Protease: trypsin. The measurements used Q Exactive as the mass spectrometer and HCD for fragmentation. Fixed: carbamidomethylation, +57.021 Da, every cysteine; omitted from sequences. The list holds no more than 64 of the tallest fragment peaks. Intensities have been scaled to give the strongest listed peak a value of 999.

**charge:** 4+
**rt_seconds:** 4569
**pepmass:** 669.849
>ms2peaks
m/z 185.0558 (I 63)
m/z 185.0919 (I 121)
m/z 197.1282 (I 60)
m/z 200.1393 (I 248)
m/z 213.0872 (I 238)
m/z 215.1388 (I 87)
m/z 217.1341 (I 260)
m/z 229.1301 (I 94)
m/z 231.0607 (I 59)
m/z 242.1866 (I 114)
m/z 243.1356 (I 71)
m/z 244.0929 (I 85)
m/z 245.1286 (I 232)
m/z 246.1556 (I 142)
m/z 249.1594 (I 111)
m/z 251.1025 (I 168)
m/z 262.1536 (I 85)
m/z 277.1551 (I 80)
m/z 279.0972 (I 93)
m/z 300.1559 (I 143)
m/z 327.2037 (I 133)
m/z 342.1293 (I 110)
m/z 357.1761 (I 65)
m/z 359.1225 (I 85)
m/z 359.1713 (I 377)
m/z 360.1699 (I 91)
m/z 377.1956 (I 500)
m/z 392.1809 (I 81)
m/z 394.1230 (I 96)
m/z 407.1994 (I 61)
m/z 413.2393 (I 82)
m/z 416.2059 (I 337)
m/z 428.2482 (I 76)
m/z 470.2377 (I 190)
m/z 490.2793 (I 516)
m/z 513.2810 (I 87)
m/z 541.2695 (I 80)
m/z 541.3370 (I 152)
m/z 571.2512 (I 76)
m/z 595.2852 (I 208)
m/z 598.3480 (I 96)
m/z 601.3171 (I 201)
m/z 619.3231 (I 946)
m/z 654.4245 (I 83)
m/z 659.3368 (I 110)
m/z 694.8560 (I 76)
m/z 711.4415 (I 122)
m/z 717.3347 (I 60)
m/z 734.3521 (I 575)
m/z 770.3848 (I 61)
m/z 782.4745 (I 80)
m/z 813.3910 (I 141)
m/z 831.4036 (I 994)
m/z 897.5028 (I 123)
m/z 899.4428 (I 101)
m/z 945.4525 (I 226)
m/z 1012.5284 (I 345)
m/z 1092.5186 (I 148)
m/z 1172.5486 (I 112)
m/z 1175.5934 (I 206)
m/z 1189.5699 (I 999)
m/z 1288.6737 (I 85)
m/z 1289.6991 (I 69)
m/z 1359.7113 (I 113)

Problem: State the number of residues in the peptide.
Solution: 24 residues.

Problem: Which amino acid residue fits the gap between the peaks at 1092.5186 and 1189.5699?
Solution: The gap equals 97.0513 and corresponds to proline (P), which has a residue mass of 97.0528.

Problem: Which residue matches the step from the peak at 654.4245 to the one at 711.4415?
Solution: A gap of 57.0170 fits glycine (G), residue mass 57.0215.

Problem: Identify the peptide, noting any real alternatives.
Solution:
#1 IKGLELGADDYLAKPFNPDELMAR	very strong

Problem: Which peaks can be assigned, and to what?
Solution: 1189.5699 is y10, 831.4036 is y7, 619.3231 is y5, 734.3521 is y6, 490.2793 is y4, 377.1956 is y3, 359.1713 is y6-NH3++, 1012.5284 is b10, 416.2059 is y7++, 217.1341 is int PF-CO, 200.1393 is int AK, 213.0872 is int PD, 245.1286 is int PF, 945.4525 is y8, 595.2852 is y10++, 1175.5934 is b11, 601.3171 is y5-H2O, 251.1025 is int DY-CO, 541.3370 is b5, 1092.5186 is y9, 300.1559 is int GLE, 246.1556 is y2, 813.3910 is y7-H2O, 897.5028 is b9, 711.4415 is b7, 185.0919 is int PD-CO, 242.1866 is b2, 1359.7113 is b13, 1172.5486 is y10-NH3, 249.1594 is int YL-CO, 659.3368 is y11++, 342.1293 is int PDE, 394.1230 is int DDY, 229.1301 is y2-NH3, 279.0972 is int DY, 360.1699 is y3-NH3, 215.1388 is int LE-CO, 1288.6737 is b12, 359.1225 is int GADD, 244.0929 is int GAD, 654.4245 is b6, 413.2393 is int GLEL, 392.1809 is int DYL, 277.1551 is int YL, 782.4745 is b8, 428.2482 is int KGLE, 571.2512 is int PFNPD, 694.8560 is y12++, 243.1356 is int LE, 357.1761 is int LGAD, 407.1994 is y7-H2O++, 717.3347 is y6-NH3, 231.0607 is int DD

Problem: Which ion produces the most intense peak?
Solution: The identity of the m/z 1189.5699 peak is y10: the last 10 residues (PFNPDELMAR), charge 1+.

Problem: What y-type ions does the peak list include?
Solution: y2, y3, y4, y5, y6, y7, y8, y9, y10, y11 and y12.